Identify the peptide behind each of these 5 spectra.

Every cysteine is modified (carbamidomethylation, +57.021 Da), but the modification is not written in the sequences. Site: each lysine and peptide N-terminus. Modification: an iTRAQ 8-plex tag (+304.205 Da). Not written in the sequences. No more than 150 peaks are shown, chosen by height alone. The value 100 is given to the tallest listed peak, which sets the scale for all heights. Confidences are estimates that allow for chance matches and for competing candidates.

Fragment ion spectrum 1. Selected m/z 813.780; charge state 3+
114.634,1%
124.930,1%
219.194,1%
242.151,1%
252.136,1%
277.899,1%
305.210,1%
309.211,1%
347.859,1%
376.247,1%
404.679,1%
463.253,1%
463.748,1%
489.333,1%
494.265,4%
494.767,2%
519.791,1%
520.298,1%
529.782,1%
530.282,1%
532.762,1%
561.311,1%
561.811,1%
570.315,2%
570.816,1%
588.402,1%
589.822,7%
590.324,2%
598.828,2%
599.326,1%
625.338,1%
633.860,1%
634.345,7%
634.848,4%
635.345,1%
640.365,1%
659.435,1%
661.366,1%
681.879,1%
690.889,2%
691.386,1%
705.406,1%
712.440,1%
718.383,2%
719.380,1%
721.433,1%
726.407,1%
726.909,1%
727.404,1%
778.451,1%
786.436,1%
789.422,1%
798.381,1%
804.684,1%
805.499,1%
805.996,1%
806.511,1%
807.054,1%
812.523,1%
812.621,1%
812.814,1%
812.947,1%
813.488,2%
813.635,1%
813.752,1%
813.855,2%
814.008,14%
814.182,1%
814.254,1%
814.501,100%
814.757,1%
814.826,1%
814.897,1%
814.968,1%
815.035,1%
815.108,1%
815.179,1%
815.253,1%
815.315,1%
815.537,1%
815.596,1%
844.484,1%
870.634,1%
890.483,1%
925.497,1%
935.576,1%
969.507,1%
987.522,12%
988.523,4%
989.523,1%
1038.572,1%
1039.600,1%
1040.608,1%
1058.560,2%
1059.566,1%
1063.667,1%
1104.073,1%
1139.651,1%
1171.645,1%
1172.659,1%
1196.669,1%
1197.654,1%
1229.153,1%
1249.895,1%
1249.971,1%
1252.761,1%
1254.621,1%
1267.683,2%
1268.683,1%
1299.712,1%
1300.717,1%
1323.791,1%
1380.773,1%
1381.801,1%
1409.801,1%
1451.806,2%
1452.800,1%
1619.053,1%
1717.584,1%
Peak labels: 987.522 (y11) | 494.265 (y11²⁺) | 988.523 (y11 13C) | 1451.806 (b12) | 1058.560 (y12) | 1267.683 (b10) | 718.383 (y8) | 494.767 (y11²⁺ 13C) | 1059.566 (y12 13C) | 1452.800 (b12 13C) | 989.523 (y11 13C2) | 1380.773 (b11) | 529.782 (y12²⁺) | 1268.683 (b10 13C) | 1038.572 (b7) | 925.497 (b6) | 1171.645 (y13) | 969.507 (y11-H2O) | 721.433 (b4) | 719.380 (y8 13C) | 789.422 (y9) | 1299.712 (y15) | 1300.717 (y15 13C) | 530.282 (y12²⁺ 13C) | 890.483 (y10) | 778.451 (b5) | 1196.669 (b9) | 661.366 (y7) | 242.151 (GAL internal)
Matches:
- TTTIGM[Oxidation]LTGALAPTAGSATVAGR picked at isotope +1 (99%)
Elemental formula: C96[13C]7H180N29[15N]O35S; Monoisotopic mass: 2437.3153 Da; Order not fixed by the main ion series: T1-I4, S17-R23

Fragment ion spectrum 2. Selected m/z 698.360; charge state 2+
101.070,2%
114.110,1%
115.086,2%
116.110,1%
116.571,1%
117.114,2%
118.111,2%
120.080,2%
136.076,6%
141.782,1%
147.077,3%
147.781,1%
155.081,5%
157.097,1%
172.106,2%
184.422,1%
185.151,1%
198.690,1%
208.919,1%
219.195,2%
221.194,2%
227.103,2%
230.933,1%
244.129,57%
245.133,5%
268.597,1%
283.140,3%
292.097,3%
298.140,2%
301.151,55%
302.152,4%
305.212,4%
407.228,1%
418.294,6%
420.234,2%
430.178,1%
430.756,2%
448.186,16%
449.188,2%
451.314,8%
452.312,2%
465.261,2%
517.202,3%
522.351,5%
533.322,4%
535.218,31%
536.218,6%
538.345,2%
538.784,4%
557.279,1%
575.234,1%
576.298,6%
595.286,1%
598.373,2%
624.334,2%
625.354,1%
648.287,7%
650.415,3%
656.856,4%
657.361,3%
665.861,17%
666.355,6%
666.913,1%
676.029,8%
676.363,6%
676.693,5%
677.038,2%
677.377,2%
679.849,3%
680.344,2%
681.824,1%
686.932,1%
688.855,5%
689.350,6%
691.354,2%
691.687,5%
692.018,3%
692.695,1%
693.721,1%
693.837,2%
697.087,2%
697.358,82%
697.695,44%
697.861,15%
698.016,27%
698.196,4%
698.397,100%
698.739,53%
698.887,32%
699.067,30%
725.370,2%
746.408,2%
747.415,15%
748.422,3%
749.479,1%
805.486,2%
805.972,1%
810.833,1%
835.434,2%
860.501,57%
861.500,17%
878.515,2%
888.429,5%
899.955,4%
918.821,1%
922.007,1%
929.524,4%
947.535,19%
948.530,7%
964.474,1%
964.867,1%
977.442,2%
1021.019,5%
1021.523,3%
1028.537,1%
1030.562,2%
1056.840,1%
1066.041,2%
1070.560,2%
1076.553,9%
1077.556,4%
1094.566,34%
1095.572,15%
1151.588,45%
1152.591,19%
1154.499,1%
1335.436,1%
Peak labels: 860.501 (b5) | 244.129 (y2) | 301.151 (y3) | 1151.588 (b8) | 1094.566 (b7) | 535.218 (y5) | 1152.591 (b8 13C) | 947.535 (b6) | 861.500 (b5 13C) | 665.861 (prec-CH4SO²⁺) | 448.186 (y4) | 1095.572 (b7 13C) | 697.861 (prec²⁺) | 747.415 (b4) | 1076.553 (b7-H2O) | 948.530 (b6 13C) | 536.218 (y5 13C) | 689.350 (prec-NH3²⁺) | 418.294 (b1) | 688.855 (prec-H2O²⁺) | 155.081 (GP internal) | 245.133 (y2 13C) | 1077.556 (b7-H2O 13C) | 302.152 (y3 13C) | 533.322 (b2) | 305.212 (whole tag) | 929.524 (b6-H2O) | 283.140 (y3-H2O) | 147.077 (y1) | 748.422 (b4 13C) | 517.202 (y5-H2O) | 292.097 (SM[Oxidation]G internal) | 227.103 (y2-NH3) | 118.111 (tag reporter) | 117.114 (tag reporter) | 101.070 (imm Q) | 449.188 (y4 13C) | 114.110 (tag reporter) | 430.178 (y4-H2O) | 116.110 (tag reporter)
Matches:
- IDDVISM[Oxidation]GPQ picked at isotope +1 (99%)
Elemental formula: C52[13C]7H99N14[15N]O21S; Monoisotopic mass: 1393.7066 Da; Order not fixed by the main ion series: D3-V4

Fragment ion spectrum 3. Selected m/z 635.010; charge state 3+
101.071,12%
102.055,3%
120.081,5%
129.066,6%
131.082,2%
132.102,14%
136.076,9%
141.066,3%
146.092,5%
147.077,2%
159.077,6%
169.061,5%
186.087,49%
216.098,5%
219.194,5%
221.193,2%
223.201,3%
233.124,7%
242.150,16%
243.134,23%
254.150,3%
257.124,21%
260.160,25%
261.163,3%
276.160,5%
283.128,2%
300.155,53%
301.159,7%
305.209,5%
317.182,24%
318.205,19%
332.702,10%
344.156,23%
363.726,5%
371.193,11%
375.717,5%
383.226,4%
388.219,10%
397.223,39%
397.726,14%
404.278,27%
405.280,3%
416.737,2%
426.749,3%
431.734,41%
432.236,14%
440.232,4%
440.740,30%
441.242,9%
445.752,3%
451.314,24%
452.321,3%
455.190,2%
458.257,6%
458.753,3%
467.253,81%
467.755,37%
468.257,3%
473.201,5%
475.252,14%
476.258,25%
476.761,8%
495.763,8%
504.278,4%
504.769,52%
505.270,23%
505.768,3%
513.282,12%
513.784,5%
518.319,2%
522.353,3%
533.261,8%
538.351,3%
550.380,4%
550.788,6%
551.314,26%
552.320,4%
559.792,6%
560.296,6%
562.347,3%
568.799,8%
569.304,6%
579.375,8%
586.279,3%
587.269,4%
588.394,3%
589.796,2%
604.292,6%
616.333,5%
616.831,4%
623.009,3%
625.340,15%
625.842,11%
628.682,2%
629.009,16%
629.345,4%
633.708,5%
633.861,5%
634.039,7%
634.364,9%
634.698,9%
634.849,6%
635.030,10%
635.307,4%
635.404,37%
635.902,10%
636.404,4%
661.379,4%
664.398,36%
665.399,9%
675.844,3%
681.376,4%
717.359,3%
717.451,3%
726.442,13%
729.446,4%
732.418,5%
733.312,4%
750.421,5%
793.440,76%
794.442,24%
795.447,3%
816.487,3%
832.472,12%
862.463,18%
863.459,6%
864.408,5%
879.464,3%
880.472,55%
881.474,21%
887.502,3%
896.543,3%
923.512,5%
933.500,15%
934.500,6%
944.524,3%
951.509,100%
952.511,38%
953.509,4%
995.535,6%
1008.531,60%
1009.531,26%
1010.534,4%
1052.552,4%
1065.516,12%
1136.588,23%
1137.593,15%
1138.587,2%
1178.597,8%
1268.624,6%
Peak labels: 451.314 (y1) | 318.205 (y3²⁺) | 629.009 (prec-H2O³⁺) | 832.472 (b5) | 136.076 (imm Y) | 1268.624 (b9) | 995.535 (b6) | 305.209 (whole tag) | 375.717 (y4²⁺) | 732.418 (y4-H2O) | 750.421 (y4) | 1052.552 (b7) | 629.345 (prec-H2O³⁺ 13C) | 588.394 (b3) | 538.351 (y2) | 102.055 (imm E) | 445.752 (y6-H2O²⁺) | 717.451 (b4) | 452.321 (y1 13C)
Matches:
- GLLEDYGTDPSK (85%)
Elemental formula: C70[13C]14H135N19[15N]2O28; Monoisotopic mass: 1902.0196 Da; Peptide ends: one end was not made by the enzyme; Order not fixed by the main ion series: G1-L3

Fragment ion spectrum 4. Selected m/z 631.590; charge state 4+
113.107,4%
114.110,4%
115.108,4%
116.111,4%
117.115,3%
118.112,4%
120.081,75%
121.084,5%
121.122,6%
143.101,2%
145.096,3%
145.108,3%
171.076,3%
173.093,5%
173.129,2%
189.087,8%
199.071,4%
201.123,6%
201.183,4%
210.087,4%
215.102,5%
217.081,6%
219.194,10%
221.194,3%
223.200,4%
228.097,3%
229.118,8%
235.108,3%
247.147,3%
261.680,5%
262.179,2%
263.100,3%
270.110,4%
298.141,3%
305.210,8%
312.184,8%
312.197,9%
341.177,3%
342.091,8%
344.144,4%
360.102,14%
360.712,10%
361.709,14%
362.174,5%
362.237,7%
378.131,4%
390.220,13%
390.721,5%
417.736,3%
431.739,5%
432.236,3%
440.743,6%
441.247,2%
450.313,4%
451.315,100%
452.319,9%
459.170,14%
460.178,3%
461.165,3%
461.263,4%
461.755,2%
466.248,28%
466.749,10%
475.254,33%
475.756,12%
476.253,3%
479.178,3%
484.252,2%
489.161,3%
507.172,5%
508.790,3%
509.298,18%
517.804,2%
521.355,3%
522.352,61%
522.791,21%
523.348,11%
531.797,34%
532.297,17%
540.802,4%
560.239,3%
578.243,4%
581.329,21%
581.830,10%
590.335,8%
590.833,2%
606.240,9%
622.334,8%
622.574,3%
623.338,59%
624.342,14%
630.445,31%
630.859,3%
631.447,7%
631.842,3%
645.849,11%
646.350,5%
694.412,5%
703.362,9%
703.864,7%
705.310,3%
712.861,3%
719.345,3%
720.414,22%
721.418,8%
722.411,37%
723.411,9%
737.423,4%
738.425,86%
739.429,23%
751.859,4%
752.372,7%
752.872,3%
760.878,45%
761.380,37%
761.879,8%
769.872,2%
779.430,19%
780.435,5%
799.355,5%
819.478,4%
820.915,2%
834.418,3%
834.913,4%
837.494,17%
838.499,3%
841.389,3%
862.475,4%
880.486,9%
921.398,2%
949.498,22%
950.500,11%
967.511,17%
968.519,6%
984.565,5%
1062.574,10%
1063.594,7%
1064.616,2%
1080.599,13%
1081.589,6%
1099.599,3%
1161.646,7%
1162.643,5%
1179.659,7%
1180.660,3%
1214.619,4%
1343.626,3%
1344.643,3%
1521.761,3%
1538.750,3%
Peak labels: 451.315 (y1) | 738.425 (y4) | 522.352 (y2) | 623.338 (b3) | 722.411 (b4) | 739.429 (y4 13C) | 949.498 (b7-H2O) | 720.414 (y4-H2O) | 779.430 (b5) | 509.298 (b2) | 837.494 (y5) | 967.511 (b7) | 360.102 (EDD internal) | 459.170 (VEDD internal) | 624.342 (b3 13C) | 1080.599 (b8) | 950.500 (b7-H2O 13C) | 360.712 (y4-H2O²⁺) | 1062.574 (b8-H2O) | 452.319 (y1 13C) | 880.486 (b6) | 723.411 (b4 13C) | 229.118 (VE internal) | 721.418 (y4-H2O 13C) | 305.210 (whole tag) | 189.087 (TS internal) | 342.091 (EDD-H2O internal) | 1161.646 (b9-H2O) | 362.237 (b1) | 1179.659 (b9) | 201.123 (SL internal) | 121.122 (tag reporter) | 1081.589 (y7-H2O) | 217.081 (DT internal) | 968.519 (b7 13C) | 507.172 (EDDF internal) | 694.412 (a4) | 261.680 (y2²⁺) | 780.435 (b5 13C) | 173.093 (TA internal) | 215.102 (VD internal) | 984.565 (y6) | 1162.643 (b9-H2O 13C) | 199.071 (DT-H2O internal) | 114.110 (tag reporter) | 116.111 (tag reporter) | 819.478 (y5-H2O) | 344.144 (VED internal) | 115.108 (tag reporter) | 113.107 (tag reporter) | 862.475 (b6-H2O) | 1214.619 (y8) | 118.112 (tag reporter) | 117.115 (tag reporter) | 145.096 (TA-CO internal) | 1180.660 (b9 13C) | 1099.599 (y7) | 838.499 (y5 13C) | 1538.750 (b12) | 712.861 (y10-H2O²⁺) | 235.108 (DF-CO internal) | 460.178 (VEDD internal 13C) | 171.076 (TS-H2O internal) | 263.100 (DF internal) | 173.129 (SL-CO internal) | 262.179 (y2²⁺ 13C)
Matches:
- GFNVGTSLVEDDFVDTAK picked at isotope +1 (99%)
Elemental formula: C98[13C]14H176N26[15N]2O37; Monoisotopic mass: 2521.3162 Da; Order not fixed by the main ion series: D15-T16

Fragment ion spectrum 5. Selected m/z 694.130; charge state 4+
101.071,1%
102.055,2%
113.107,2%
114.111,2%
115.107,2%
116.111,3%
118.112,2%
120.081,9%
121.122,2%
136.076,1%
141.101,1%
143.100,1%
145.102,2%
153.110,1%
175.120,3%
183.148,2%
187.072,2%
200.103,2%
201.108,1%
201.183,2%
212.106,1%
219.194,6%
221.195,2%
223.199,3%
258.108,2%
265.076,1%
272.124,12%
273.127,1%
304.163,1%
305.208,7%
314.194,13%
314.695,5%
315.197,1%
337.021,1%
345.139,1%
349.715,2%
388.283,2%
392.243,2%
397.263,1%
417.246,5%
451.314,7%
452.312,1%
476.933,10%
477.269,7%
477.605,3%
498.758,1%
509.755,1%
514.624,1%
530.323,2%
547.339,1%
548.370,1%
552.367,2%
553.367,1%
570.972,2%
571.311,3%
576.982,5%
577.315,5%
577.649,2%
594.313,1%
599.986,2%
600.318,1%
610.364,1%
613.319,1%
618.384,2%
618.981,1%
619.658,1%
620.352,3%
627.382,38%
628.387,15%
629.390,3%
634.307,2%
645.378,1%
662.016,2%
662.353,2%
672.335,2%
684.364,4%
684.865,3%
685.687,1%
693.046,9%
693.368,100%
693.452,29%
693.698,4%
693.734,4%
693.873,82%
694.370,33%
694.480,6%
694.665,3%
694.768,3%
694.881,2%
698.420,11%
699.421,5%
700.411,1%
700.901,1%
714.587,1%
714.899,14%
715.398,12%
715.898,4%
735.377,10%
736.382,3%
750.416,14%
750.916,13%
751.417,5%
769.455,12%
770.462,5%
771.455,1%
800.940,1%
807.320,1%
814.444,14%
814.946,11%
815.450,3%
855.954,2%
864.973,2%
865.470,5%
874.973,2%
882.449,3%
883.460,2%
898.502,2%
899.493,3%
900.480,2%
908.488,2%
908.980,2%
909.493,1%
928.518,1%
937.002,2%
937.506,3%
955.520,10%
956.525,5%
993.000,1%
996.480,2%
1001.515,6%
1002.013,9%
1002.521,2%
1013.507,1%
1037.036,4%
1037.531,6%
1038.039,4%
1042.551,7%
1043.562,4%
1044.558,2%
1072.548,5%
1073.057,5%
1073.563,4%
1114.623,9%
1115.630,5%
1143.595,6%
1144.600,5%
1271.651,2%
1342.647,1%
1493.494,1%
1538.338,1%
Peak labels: 627.382 (y5) | 628.387 (y5 13C) | 750.416 (b8²⁺) | 814.444 (b9²⁺) | 714.899 (b7²⁺) | 314.194 (y5²⁺) | 750.916 (b8²⁺ 13C) | 272.124 (EAA internal) | 715.398 (b7²⁺ 13C) | 769.455 (y7) | 814.946 (b9²⁺ 13C) | 698.420 (y6) | 735.377 (b4) | 955.520 (y9) | 1002.013 (b13²⁺ 13C) | 1042.551 (y10) | 1143.595 (y11) | 1037.531 (b14²⁺ 13C) | 1001.515 (b13²⁺) | 1144.600 (y11 13C) | 751.417 (b8²⁺ 13C2) | 699.421 (y6 13C) | 314.695 (y5²⁺ 13C) | 1072.548 (b15²⁺) | 865.470 (b10²⁺ 13C) | 956.525 (y9 13C) | 417.246 (y3) | 1073.057 (b15²⁺ 13C) | 770.462 (y7 13C) | 1037.036 (b14²⁺) | 1043.562 (y10 13C) | 715.898 (b7²⁺ 13C2) | 1073.563 (b15²⁺ 13C2) | 1038.039 (b14²⁺ 13C2) | 815.450 (b9²⁺ 13C2) | 629.390 (y5 13C2) | 937.506 (y9-H2O) | 736.382 (b4 13C) | 175.120 (y1) | 899.493 (b11-H2O²⁺) | 116.111 (tag reporter) | 620.352 (b3) | 882.449 (b5) | 864.973 (b10²⁺) | 937.002 (b12²⁺) | 113.107 (tag reporter) | 349.715 (y6²⁺) | 114.111 (tag reporter) | 187.072 (GE internal) | 996.480 (b6) | 392.243 (b1) | 898.502 (y8) | 258.108 (GEA internal) | 530.323 (y4) | 1002.521 (b13²⁺ 13C2) | 121.122 (tag reporter) | 1044.558 (y10 13C2) | 855.954 (b10-H2O²⁺) | 115.107 (tag reporter) | 102.055 (imm E) | 1271.651 (y12) | 908.488 (b11²⁺) | 200.103 (AQ internal) | 618.384 (NKA internal) | 118.112 (tag reporter) | 883.460 (b5 13C) | 101.071 (imm Q) | 315.197 (y5²⁺ 13C2) | 993.000 (b13-NH3²⁺) | 345.139 (SGEA internal) | 610.364 (y5-NH3) | 273.127 (EAA internal 13C) | 304.163 (y2)
Matches:
- SIDDFNKAQTSGEAAPILER picked at isotope +3 (99%)
Elemental formula: C106[13C]14H196N32[15N]2O40; Monoisotopic mass: 2769.4758 Da; Order not fixed by the main ion series: I2-D3

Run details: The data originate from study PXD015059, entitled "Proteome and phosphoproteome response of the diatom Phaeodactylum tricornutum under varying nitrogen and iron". The sample was taken from Phaeodactylum tricornutum. Proteins were digested with trypsin. Data acquired on LTQ Orbitrap Velos.